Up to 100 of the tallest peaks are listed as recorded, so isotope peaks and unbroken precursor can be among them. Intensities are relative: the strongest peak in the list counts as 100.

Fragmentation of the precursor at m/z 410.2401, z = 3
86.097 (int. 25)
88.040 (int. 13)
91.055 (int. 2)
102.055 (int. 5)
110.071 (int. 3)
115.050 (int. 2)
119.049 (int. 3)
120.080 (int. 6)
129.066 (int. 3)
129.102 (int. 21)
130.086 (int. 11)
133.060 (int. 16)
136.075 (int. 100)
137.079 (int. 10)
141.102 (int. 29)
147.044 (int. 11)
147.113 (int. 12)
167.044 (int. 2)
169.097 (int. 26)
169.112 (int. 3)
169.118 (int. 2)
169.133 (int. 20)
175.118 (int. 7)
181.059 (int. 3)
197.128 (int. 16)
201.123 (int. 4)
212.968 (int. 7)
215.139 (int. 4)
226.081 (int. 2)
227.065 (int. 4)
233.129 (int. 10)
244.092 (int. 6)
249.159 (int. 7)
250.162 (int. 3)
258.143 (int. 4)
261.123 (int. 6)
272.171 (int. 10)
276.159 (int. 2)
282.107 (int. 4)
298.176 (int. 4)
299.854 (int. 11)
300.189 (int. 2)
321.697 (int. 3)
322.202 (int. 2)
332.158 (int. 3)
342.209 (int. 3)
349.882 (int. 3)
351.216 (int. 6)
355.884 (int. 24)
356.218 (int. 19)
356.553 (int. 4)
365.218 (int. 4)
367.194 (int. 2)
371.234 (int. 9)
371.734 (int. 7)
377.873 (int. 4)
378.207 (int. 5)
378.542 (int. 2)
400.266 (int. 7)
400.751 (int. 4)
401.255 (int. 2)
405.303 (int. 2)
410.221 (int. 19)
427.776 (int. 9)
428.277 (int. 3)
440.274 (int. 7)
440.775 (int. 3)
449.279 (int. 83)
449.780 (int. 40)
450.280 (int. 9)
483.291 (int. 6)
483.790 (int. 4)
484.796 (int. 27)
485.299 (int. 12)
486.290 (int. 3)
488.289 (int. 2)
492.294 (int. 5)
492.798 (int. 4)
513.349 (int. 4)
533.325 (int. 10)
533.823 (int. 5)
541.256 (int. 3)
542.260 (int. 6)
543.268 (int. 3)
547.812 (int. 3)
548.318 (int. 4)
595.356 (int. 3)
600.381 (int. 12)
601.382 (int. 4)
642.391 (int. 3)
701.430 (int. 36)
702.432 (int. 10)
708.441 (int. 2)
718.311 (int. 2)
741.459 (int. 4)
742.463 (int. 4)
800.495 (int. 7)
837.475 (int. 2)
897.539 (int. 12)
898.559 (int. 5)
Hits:
#1 YPAPVTSLKPR (high, 99%)
Modifications: none | Error: +0.7 ppm | Share of listed intensity explained: 68% | Bond coverage: 10 of 10 | Organism: Bos taurus | Precursor neutral mass: 1227.698 Da | Order not shown by the fragments: none
Ion assignments: y1 = 175.118, y2 = 272.171, y3 = 400.266, y4 = 513.349, y5 = 600.381, y6 = 701.430, y6 2+ = 351.216, y7 = 800.495, y7 2+ = 400.751, y8 = 897.539, y8 2+ = 449.279, y8 3+ = 299.854, y9 2+ = 484.796, y10 2+ = 533.325, y10 3+ = 355.884, b2 = 261.123, b3 = 332.158, y6-H2O 2+ = 342.209, y8-H2O 2+ = 440.274, a2 = 233.129, int. PA-CO = 141.102, int. PA = 169.097, int. PV-CO = 169.133, int. PV = 197.128, int. VT = 201.123, int. PVT = 298.176, int. PAPV = 365.218, imm(L/I) = 86.097, imm(Y) = 136.075, imm(Y) M+1 = 137.079, y8 3+ M+1 = 300.189, y10 3+ M+1 = 356.218, y10 3+ M+2 = 356.553, y7 2+ M+1 = 401.255, y8-H2O 2+ M+1 = 440.775, y8 2+ M+1 = 449.780, y8 2+ M+2 = 450.280, y9 2+ M+1 = 485.299, y10 2+ M+1 = 533.823, y5 M+1 = 601.382, y6 M+1 = 702.432

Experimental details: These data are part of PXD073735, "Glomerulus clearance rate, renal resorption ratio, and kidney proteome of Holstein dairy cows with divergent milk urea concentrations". Sample source (organism): Bos taurus. The sample: strain: German Holstein; material: kidney cortex and medulla; medium: total mixed ration, 15% crude protein. Enzyme: trypsin. Instrument = Q Exactive HF.